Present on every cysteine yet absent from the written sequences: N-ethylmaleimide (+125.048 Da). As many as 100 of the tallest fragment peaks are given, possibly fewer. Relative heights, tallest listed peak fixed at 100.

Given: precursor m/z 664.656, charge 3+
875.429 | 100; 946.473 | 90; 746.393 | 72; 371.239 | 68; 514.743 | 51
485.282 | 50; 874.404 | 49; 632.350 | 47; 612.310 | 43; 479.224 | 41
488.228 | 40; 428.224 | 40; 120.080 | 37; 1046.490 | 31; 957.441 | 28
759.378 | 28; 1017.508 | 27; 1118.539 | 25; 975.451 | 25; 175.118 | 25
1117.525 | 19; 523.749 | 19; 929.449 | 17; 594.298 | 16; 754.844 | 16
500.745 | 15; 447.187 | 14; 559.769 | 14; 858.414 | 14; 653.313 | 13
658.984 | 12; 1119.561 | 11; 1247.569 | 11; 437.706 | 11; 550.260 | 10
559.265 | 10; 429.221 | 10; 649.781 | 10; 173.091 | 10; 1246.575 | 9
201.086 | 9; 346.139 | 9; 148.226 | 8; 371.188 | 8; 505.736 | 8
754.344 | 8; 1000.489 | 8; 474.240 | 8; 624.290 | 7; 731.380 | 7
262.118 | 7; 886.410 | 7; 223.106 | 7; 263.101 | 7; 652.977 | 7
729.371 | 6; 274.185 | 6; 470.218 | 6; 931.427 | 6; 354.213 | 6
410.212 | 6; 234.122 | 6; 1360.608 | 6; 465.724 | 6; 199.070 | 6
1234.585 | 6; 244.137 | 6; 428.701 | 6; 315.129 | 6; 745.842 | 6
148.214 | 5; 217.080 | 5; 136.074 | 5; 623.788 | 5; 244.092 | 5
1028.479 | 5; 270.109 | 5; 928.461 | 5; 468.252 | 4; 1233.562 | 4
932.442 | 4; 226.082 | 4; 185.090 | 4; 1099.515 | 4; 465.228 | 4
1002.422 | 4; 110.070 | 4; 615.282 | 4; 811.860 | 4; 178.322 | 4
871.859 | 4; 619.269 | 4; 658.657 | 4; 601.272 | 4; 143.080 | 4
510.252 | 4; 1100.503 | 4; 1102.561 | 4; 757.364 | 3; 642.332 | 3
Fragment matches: y1 +R = 175.118, y2 +V = 274.185, y3 +P = 371.239, y4 +N = 485.282, y5 +F = 632.350, y6 +N = 746.393, y7 +E = 875.429, y8 +A = 946.473, y9 +A = 1017.508, b2 +RS = 244.137, b4 +PS = 428.224, b6 +PS = 612.310, b7 +F = 759.378, b8 +D = 874.404, b8(2+) = 437.706, b9 +T = 975.451, b9(2+) = 488.228, b10 +A = 1046.490, b10(2+) = 523.749, b11 +A = 1117.525, b11(2+) = 559.265, b12 +E = 1246.575, b12(2+) = 623.788, b13 +N = 1360.608, b14(2+) +F = 754.344, y3-17 = 354.213, y4-17 = 468.252, y6-17 = 729.371, y7-17 = 858.414, y7-18(2+) = 429.221, y8-18 = 928.461, y8-17 = 929.449, y8-17(2+) = 465.228, y9-17 = 1000.489, y9-17(2+) = 500.745, b4-18 = 410.212, b6-18 = 594.298, b7-18(2+) = 371.188, b8-18(2+) = 428.701, b9-18 = 957.441, b9-18(2+) = 479.224, b10-18 = 1028.479, b10-18(2+) = 514.743, b11-18 = 1099.515, b11-17 = 1100.503, b11-18(2+) = 550.260, a7 = 731.380, prec-18(3+) = 658.657, prec-17(3+) = 658.984, int. AA = 143.080, int. TA = 173.091, int. SP = 185.090, int. DT-18 = 199.070, int. AE = 201.086, int. DT = 217.080, int. EN-18 = 226.082, int. NF-28 = 234.122, int. EN = 244.092, int. NF = 262.118, int. FD = 263.101, int. AEN = 315.129, int. PSFD = 447.187, int. PSFDTA = 619.269, immonium F = 120.080, b11(2+) iso1 = 559.769, b12(2+) iso1 = 624.290, b12 iso1 = 1247.569
Interpretation: RSPSPSFDTAAENFNPVR - almost certain
Share of listed intensity explained: 85%
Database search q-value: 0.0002
Observed mass: 1990.946 Da
Residues the ladder does not order: R1-S2, P3-S4, P5-S6

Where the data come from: The study's record names Yarrowia lipolytica and Rhodotorula toruloides. The study tests whether lipid accumulation in nitrogen- or phosphorus-limited oleaginous yeasts comes from higher lipid biosynthetic flux or from less dilution by growth, using 13C-glucose tracing and quantitative proteomics in Rhodotorula toruloides and Yarrowia lipolytica. These runs are label-free, absolute-quantification proteomics of R. toruloides lysate spiked with the UPS2 standard and fractionated by reverse-phase HPLC. Conditions of this sample: strain: IFO0880; material: cells; method: label-free data-dependent acquisition, Orbitrap Fusion Lumos. The proteins were cleaved with trypsin. The fragmentation method was HCD.